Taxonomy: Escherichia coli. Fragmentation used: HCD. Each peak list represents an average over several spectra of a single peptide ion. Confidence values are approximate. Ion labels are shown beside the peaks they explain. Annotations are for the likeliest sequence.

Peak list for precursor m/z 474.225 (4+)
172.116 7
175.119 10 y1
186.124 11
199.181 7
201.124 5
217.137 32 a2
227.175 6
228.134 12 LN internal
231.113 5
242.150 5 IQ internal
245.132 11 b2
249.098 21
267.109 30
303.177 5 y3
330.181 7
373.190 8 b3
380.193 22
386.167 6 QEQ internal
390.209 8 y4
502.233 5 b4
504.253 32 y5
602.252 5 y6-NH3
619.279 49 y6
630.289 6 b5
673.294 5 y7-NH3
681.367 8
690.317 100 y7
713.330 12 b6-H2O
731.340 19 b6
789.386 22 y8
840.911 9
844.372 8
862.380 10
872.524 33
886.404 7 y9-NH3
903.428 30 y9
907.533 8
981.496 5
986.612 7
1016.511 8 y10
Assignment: MIQEQTM[+15.9949]LNVADNSGAR
Reliability: 99%
PTMs: oxidation on M7
Formula: C75H128N24O29S2
Calculated monoisotopic mass: 1892.8720 Da
Share of listed intensity explained: 66%
Backbone bonds with an ion: 14 of 16
Taxon: Escherichia coli